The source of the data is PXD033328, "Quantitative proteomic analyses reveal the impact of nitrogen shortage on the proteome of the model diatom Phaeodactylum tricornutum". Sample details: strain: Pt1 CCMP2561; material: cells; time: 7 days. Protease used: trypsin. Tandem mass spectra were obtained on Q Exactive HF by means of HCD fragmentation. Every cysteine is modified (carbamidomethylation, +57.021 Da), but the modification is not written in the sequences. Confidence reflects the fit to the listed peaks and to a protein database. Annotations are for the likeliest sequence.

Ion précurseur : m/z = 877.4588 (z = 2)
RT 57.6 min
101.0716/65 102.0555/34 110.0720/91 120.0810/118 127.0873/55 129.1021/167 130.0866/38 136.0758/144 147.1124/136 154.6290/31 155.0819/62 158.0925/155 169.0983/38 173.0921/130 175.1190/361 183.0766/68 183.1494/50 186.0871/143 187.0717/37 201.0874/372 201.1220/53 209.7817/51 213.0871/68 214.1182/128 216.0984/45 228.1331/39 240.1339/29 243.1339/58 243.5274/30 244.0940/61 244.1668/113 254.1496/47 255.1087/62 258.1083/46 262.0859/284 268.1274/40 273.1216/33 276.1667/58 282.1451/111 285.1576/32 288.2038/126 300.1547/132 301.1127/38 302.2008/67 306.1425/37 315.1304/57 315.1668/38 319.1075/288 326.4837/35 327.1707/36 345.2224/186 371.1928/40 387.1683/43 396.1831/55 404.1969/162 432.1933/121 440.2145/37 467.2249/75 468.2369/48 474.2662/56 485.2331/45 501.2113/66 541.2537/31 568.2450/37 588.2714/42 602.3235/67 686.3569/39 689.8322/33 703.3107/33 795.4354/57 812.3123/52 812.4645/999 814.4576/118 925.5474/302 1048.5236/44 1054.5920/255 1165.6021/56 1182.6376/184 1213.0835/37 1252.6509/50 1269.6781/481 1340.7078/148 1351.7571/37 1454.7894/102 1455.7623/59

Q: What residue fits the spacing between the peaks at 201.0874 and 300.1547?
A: Peak-to-peak difference 99.0673; matches valine (V), residue mass 99.0684.

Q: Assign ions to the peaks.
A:
101.07: imm. Q
102.06: a(1)
158.09: y(1)-NH3
173.09: a(2)
175.12: y(1)
183.08: b(2)-H2O
186.09: NA internal
187.07: EG internal
201.09: b(2)
214.12: VN internal
216.10: SQ internal
243.13: EL internal
255.11: NAS-H2O internal
258.11: QE internal
273.12: NAS internal
282.15: b(3)-H2O
285.16: AVN internal
288.20: y(2)
300.15: b(3)
315.13: QEG internal
345.22: y(3)
371.19: QEL internal
396.18: b(4)-H2O
467.22: b(5)-H2O
474.27: y(4)
485.23: b(5)
602.32: y(5)
795.44: y(7)-NH3
812.46: y(7)
925.55: y(8)
1054.59: y(9)
1165.60: y(10)-NH3
1182.64: y(10)
1252.65: y(11)-NH3
1269.68: y(11)
1340.71: y(12)

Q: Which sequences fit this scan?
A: EAVNASQELPLQEGLR - 0.99